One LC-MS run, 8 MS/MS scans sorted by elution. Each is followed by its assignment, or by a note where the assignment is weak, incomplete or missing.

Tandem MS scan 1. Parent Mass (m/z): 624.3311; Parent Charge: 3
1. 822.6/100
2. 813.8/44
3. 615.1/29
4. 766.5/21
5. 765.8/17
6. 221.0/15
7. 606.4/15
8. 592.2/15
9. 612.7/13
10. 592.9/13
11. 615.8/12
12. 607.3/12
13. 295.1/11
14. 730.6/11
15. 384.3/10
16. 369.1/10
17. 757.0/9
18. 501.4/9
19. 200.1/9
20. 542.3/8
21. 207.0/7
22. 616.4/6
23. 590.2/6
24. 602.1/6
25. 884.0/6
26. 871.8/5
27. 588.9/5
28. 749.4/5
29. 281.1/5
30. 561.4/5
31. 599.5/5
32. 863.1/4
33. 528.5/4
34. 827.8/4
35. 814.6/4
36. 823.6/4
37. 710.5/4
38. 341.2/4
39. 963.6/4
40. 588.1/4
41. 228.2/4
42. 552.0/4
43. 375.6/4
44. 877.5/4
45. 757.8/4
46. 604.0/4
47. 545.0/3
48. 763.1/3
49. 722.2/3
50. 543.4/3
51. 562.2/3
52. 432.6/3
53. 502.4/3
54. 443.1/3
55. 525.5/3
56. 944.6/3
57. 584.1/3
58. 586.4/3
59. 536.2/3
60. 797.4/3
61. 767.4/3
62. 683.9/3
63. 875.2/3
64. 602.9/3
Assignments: 710.5 [y6], 295.1 [y8+++ +N[+0.9840]G], 730.6 [y12++], 765.8 [y13++ +A], 822.6 [y14++ +I], 228.2 [b2 +NI], 341.2 [b3 +I], 863.1 [b15++], 757.0 [y13-H2O++], 813.8 [y14-H2O++], 200.1 [a2], 384.3 [y7++ or a4]
Leading candidate: NIIAYREEN[+0.9840]GAIKHNK
Confidence: 0.90
Formula: C81H131N25O26
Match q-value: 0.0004

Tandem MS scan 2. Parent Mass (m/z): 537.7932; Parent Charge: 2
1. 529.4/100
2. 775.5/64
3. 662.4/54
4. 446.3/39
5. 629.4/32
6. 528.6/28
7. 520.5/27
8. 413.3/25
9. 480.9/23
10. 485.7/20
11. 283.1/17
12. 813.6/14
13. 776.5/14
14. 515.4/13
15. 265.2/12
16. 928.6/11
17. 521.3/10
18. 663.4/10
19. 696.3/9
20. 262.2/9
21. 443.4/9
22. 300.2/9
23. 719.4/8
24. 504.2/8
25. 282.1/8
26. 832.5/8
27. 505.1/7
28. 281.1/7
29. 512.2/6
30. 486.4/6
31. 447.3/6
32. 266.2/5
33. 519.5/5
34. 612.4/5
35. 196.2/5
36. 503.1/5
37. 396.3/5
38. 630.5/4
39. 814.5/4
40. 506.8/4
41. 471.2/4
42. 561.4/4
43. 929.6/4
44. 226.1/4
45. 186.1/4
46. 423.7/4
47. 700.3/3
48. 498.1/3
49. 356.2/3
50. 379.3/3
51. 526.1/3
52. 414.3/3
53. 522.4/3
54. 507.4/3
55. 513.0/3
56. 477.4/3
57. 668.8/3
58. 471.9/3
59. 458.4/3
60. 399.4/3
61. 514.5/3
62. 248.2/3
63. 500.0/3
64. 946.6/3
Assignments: 262.2 [y2 +DK], 446.3 [y4 +AI], 561.4 [y5 +D], 662.4 [y6 +T], 775.5 [y7 +I], 480.9 [y8++ +K[+57.0215]], 300.2 [b2 +NK[+57.0215]], 413.3 [b3 +I], 514.5 [b4 +T], 629.4 [b5 +D], 700.3 [b6 +A], 813.6 [b7 +I], 928.6 [b8 +D], 283.1 [b2-NH3], 396.3 [b3-NH3], 612.4 [b5-NH3], 414.3 [b3 13C], 447.3 [y4 13C], 630.5 [b5 13C], 663.4 [y6 13C], 776.5 [y7 13C], 814.5 [b7 13C], 929.6 [b8 13C]
Leading candidate: NK[+57.0215]ITDAIDK
Confidence: 0.55
Other possibilities: [+57.0215]-NKITDAIDK (0.20)
The peaks do not settle the modification site.

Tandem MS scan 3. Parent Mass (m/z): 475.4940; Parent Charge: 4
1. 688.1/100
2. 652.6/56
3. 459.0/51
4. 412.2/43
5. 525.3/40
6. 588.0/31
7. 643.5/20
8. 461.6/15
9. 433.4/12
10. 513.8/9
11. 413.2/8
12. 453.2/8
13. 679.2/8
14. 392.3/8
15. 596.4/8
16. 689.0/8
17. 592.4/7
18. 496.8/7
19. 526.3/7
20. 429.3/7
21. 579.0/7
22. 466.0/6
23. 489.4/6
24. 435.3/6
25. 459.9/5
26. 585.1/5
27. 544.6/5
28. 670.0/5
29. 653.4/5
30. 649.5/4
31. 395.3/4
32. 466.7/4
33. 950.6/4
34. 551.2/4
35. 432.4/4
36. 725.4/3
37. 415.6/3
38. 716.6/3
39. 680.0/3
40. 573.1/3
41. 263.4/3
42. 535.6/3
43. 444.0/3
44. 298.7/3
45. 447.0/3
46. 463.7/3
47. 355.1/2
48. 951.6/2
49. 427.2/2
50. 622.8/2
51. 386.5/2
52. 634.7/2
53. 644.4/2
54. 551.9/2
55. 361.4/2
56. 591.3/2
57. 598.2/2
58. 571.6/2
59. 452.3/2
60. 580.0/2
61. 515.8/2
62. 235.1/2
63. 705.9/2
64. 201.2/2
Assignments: no assignments
Leading candidate: none found

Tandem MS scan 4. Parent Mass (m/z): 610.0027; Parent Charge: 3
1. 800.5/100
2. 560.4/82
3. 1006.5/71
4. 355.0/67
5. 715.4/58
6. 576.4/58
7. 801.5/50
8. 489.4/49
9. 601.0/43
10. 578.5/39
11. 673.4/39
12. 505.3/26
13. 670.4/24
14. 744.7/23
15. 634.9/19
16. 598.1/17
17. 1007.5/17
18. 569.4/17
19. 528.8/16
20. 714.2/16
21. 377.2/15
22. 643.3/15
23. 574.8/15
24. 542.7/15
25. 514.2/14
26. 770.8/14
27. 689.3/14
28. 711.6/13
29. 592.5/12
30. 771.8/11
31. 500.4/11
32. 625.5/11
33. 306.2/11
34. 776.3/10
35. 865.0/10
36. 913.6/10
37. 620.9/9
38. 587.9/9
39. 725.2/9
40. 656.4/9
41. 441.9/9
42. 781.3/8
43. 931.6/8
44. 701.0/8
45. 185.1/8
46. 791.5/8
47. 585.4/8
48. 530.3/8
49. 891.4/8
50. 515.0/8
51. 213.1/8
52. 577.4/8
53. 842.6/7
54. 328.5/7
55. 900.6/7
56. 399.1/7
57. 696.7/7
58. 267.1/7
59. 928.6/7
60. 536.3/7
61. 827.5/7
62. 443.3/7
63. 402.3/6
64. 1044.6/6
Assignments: 402.3 [y3 +NIR], 489.4 [y4 +S], 560.4 [y5 +A], 673.4 [y6 +L], 900.6 [y9 +VGA], 715.4 [y13++], 865.0 [y16++ +EGI], 928.6 [b8], 578.5 [b11++ +VGA], 634.9 [b12++ +L], 670.4 [b13++ +A], 714.2 [b14++ +S], 770.8 [b15++ +N], 827.5 [b16++ +I], 656.4 [y6-NH3], 441.9 [y9-H2O++], 791.5 [y15-H2O++], 505.3 [b9-H2O++], 569.4 [b11-H2O++], 800.5 [b7 or y15++]
Leading candidate: VEGISK[+57.0215]EQVGALASNIR
Confidence: 0.25
Other possibilities: [+57.0215]-VEGISKEQVGALASNIR (0.20); VEGISKE[+57.0215]QVGALASNIR (0.10)
The peaks do not settle the modification site.

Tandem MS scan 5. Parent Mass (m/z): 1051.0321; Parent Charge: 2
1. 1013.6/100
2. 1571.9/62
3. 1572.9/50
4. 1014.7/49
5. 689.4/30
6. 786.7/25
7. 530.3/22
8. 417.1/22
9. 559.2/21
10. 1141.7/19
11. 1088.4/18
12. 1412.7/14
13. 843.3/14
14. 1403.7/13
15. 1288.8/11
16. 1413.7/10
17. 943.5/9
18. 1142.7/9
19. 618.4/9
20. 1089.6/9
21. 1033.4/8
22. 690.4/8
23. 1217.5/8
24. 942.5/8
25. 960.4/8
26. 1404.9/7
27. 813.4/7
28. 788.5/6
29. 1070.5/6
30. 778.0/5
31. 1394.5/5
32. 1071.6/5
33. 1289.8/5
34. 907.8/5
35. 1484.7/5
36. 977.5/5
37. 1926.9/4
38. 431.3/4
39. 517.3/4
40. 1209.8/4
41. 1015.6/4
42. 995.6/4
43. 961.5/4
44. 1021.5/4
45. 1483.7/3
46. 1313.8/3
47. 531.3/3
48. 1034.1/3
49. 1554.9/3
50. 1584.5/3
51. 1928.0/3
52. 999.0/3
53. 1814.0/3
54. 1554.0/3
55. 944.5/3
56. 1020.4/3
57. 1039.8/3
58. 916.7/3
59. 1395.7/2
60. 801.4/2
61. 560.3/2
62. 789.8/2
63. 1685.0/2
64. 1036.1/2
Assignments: 517.3 [y4], 618.4 [y5 +T], 689.4 [y6 +A], 788.5 [y7 +V], 916.7 [y8 +Q], 1013.6 [y9 +P], 1141.7 [y10 +Q], 1288.8 [y11 +F], 1403.7 [y12 +D], 1571.9 [y14 +PA], 786.7 [y14++], 1685.0 [y15 +L], 843.3 [y15++], 417.1 [b3 +[+57.0215]-TEE], 530.3 [b4 +L], 813.4 [b7 +PAD], 960.4 [b8 +F], 1088.4 [b9 +Q], 1412.7 [b12 +PQV], 1483.7 [b13 +A], 1926.9 [b17], 995.6 [y9-H2O], 1554.9 [y14-NH3], 942.5 [b8-H2O], 1070.5 [b9-H2O], 531.3 [b4 13C], 690.4 [y6 13C], 961.5 [b8 13C], 1014.7 [y9 13C], 1089.6 [b9 13C], 1142.7 [y10 13C], 1289.8 [y11 13C], 1404.9 [y12 13C], 1413.7 [b12 13C], 1572.9 [y14 13C], 1928.0 [b17 13C]
Leading candidate: [+57.0215]-TEELPADFQPQVATTQLR
Confidence: 0.70

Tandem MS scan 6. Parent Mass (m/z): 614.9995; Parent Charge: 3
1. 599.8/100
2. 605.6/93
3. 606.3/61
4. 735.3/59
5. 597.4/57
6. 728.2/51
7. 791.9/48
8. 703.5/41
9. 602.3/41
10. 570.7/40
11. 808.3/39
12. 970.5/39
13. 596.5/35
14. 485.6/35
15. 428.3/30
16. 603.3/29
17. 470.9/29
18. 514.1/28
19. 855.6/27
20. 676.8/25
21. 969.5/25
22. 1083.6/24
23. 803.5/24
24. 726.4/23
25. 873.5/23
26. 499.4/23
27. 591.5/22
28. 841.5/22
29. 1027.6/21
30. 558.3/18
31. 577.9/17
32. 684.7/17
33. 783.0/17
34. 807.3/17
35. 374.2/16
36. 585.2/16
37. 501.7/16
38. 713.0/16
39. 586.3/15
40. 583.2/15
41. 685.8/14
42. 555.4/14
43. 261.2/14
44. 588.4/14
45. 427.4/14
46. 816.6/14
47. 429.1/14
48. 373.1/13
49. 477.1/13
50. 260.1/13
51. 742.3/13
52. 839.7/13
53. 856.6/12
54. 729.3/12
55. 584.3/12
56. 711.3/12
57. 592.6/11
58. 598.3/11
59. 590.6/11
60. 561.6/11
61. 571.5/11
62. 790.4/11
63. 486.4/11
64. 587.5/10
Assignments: 261.2 [y2 +NK], 374.2 [y3 +L], 602.3 [y5 +EV], 703.5 [y6 +T], 816.6 [y7 +L], 873.5 [y8 +G], 501.7 [y9++ +E], 558.3 [y10++ +L], 728.2 [b6], 841.5 [b7 +L], 970.5 [b8 +E], 485.6 [b8++], 1027.6 [b9 +G], 570.7 [b10++ +L], 735.3 [b13++ +TEV], 791.9 [b14++ +L], 711.3 [b6-NH3], 514.1 [b4 or b9++], 729.3 [b6 13C]
Leading candidate: [+57.0215]-KAQEDVLEGLTEVLNK
Confidence: 0.40
Other possibilities: KAQED[+57.0215]VLEGLTEVLNK (0.10); K[+57.0215]AQEDVLEGLTEVLNK (0.10)
The peaks do not settle the modification site.

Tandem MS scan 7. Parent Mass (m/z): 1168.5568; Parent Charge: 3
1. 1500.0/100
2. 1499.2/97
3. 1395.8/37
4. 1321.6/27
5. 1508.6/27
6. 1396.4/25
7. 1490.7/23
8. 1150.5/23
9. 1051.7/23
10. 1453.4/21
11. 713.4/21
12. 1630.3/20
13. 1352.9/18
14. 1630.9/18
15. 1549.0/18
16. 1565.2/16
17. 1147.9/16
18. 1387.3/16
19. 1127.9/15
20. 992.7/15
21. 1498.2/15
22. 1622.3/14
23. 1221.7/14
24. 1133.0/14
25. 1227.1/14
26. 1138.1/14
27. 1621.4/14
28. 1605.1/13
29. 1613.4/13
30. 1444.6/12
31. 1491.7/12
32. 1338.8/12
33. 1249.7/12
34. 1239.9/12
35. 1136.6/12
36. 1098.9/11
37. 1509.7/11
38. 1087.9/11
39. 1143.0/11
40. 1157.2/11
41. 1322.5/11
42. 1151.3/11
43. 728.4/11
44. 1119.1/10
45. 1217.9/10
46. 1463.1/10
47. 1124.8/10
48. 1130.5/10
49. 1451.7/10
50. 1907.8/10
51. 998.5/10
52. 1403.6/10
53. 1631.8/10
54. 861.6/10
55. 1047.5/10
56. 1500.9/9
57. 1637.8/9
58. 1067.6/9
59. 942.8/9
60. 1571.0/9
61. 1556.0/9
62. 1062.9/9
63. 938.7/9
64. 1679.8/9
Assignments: 861.6 [y7], 992.7 [y8 +M], 1249.7 [y10 +QE], 1637.8 [y13 +Q[+0.9840]QM], 1133.0 [y19++], 1227.1 [y21++ +GM], 1395.8 [y25++], 713.4 [b6], 938.7 [b9 +PGA], 1051.7 [b10 +L], 1239.9 [b12 +GM], 1352.9 [b13 +L], 998.5 [b19++], 1062.9 [b20++ +Q], 1565.2 [b28++], 1630.9 [b29++ +M], 1490.7 [y12-H2O], 1221.7 [b12-H2O], 1500.0 [b27-H2O++], 1444.6 [b26++ or y26-H2O++], 1508.6 [y12 or b27++], 1491.7 [y12-H2O 13C]
Leading candidate: IKVEQDPGALGMLGTNQNQ[+0.9840]QMQEMMNQLMPK
Confidence: 0.30
Other possibilities: IKVEQDPGALGMLGTN[+0.9840]QNQQMQEMMNQLMPK (0.30); IKVEQDPGALGMLGTNQ[+0.9840]NQQMQEMMNQLMPK (0.15); IKVEQDPGALGMLGTNQN[+0.9840]QQMQEMMNQLMPK (0.10)
The peaks do not settle the modification site.

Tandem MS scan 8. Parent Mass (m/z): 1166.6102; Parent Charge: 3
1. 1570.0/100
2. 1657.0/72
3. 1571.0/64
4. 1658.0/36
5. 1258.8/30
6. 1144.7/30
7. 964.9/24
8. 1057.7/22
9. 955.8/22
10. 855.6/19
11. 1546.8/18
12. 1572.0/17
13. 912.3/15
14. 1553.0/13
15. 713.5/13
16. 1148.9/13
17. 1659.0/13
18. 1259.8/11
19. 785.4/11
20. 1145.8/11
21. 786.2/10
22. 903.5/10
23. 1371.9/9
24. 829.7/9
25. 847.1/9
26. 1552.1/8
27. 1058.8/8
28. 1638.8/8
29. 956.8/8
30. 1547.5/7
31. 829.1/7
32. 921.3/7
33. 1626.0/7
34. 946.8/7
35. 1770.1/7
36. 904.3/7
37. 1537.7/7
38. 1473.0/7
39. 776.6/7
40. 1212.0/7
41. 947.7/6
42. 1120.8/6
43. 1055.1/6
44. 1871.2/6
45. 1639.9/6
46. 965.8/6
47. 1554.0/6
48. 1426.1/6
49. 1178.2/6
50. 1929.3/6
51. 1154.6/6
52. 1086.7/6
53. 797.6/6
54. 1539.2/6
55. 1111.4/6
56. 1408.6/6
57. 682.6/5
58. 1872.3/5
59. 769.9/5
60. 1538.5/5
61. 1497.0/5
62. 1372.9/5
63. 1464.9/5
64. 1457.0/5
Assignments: 682.6 [y6], 797.6 [y7 +D], 1057.7 [y9 +PY], 1144.7 [y10 +S], 1258.8 [y11 +N], 1371.9 [y12 +L], 1473.0 [y13 +T], 1570.0 [y14 +P], 1657.0 [y15 +S], 829.1 [y15++], 1770.1 [y16 +L], 1871.2 [y17 +T], 829.7 [b7], 1086.7 [b10 +ASV], 1120.8 [b21++], 1546.8 [b28++], 1626.0 [b30++ +GT], 1553.0 [y14-NH3], 1145.8 [y10 13C], 1259.8 [y11 13C], 1372.9 [y12 13C], 1554.0 [y14-NH3 13C], 1571.0 [y14 13C], 1658.0 [y15 13C], 1872.3 [y17 13C]
Leading candidate: QKPFQLSASVEQ[+0.9840]VLATLSPTLNSPYDLYGTTK
Confidence: 0.45
Other possibilities: Q[+0.9840]KPFQLSASVEQVLATLSPTLNSPYDLYGTTK (0.20); QKPFQ[+0.9840]LSASVEQVLATLSPTLNSPYDLYGTTK (0.10); QKPFQLSASVEQVLATLSPTLNSPYDLYGTTK via the M+1 peak (0.10)

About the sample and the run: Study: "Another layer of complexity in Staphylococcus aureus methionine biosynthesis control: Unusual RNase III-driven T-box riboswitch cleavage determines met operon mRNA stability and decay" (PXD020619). The specimen is from Staphylococcus aureus subsp. aureus str. Newman. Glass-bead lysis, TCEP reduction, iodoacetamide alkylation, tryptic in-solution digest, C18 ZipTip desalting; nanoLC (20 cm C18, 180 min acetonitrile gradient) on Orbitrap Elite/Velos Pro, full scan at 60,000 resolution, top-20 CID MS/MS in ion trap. The sample: strain: Newman; material: cells; medium: chemically defined medium without methionine; treatment: methionine addition after methionine deprivation; dose: 10 mM methionine; time: 60 min after methionine addition; method: Orbitrap Elite, label-free. The digestion used trypsin. Acquired with CID fragmentation. The fragment scans are low resolution (about ±0.5 m/z).